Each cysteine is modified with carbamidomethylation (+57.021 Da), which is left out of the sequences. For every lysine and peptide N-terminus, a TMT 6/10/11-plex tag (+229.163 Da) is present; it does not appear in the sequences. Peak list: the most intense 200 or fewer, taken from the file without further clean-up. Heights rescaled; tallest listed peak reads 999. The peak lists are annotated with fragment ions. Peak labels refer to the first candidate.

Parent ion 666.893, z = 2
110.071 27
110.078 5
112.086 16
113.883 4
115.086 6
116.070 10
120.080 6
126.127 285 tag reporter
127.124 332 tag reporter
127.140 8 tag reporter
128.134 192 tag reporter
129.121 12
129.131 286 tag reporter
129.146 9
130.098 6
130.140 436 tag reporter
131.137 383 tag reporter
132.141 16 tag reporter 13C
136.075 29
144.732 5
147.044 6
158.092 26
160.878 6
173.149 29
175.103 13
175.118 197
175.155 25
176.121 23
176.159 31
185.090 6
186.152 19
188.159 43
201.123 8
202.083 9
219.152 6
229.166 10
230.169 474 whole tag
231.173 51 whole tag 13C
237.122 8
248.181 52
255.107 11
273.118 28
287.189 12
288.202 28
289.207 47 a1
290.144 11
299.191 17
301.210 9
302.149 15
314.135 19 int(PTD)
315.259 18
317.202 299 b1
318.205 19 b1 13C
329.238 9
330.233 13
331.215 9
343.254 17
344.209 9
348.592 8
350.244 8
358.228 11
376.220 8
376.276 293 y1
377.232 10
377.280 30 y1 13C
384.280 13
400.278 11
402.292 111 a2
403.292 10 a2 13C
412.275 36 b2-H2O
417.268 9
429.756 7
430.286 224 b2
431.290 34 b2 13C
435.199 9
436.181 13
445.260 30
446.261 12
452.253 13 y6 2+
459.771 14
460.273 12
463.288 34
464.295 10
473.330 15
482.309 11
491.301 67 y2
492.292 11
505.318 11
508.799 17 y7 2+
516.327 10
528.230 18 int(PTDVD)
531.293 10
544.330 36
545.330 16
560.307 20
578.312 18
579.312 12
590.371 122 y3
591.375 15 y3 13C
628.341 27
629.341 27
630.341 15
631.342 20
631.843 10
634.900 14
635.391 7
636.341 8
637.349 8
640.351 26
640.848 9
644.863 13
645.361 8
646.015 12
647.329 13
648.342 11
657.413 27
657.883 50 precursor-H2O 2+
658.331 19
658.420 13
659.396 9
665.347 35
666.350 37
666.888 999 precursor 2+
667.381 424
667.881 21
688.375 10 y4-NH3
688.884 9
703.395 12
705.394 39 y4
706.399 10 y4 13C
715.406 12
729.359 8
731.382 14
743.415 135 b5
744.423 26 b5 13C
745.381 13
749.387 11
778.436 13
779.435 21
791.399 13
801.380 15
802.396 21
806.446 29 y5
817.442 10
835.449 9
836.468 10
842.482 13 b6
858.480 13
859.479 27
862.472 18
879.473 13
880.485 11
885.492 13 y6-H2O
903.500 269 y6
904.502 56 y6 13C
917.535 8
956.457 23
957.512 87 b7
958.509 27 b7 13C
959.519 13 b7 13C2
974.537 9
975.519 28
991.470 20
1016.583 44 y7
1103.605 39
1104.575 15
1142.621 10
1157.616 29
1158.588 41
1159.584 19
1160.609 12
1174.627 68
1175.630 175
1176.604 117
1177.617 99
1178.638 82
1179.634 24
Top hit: SLPTDVDK (high, 99%)
Modifications: only the fixed ones | Molecular formula: C53[13C]8H103N11[15N]2O19 | Explained intensity: 64% | Bond coverage: 7 of 7 | Source protein: Inorganic pyrophosphatase (Ppa1, Q9D819) | Residues: 275-282 | Protein's organism: Mus musculus | Measured neutral mass: 1331.771 Da | Termini: one end was not made by the enzyme | Residues whose order the peaks leave open: none

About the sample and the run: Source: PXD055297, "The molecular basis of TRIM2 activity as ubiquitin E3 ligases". Species in the dataset: Homo sapiens and Mus musculus. Recorded for this sample: method: TMT isobaric labelling, high pH reversed-phase fractionation, nanoLC-MS/MS DDA; fraction: fraction 11. The peptides result from digestion with trypsin. Fragmented using HCD.